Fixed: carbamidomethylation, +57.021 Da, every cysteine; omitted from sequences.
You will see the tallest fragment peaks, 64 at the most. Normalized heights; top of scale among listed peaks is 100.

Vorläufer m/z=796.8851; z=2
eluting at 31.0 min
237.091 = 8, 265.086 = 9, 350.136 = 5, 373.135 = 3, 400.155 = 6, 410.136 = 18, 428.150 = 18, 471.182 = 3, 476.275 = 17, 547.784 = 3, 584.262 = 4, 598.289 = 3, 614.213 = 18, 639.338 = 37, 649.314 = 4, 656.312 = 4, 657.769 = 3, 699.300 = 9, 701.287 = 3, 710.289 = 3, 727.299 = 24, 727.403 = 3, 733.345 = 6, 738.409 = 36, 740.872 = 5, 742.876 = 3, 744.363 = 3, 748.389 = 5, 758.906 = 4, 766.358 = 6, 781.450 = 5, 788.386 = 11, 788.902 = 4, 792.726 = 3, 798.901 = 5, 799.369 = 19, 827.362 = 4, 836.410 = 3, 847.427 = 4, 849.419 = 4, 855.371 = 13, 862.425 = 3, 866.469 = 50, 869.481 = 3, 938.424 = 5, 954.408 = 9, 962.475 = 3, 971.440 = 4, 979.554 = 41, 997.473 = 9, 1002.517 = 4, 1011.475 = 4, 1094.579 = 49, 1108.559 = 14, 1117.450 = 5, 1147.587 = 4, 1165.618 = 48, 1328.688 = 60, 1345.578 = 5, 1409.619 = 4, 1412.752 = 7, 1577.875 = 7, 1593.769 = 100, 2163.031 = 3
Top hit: M(+31.99)TYADLQVYDLTK, probability 85%
Modified residues: dioxidation on M1 | Formula: C70H109N15O25S | Intensity explained: 59% | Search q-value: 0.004 | Residues whose order the peaks leave open: M1-T2, D10-K13
Annotated peaks: [(237.091, "a2"), (265.086, "b2"), (350.136, "internal YAD"), (400.155, "a3"), (410.136, "b3-H2O"), (428.150, "b3"), (476.275, "y4"), (547.784, "y9^2"), (614.213, "b5"), (639.338, "y5"), (727.299, "b6"), (738.409, "y6"), (827.362, "a7"), (855.371, "b7"), (866.469, "y7"), (979.554, "y8"), (1094.579, "y9"), (1147.587, "y10-H2O"), (1165.618, "y10"), (1328.688, "y11")]

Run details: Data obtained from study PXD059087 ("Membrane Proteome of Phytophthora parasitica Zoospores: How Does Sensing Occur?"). The origin of the sample is Phytophthora nicotianae. Sample conditions: material: zoospore flagella membrane fraction; time: zoospore stage; medium: V8 liquid medium, then 2% water agar for 7 days, zoospores released in water; extract: membrane-enriched (Mem-PER), SDS-PAGE gel band in-gel tryptic digest. The proteins had been digested by trypsin. Run on timsTOF Pro.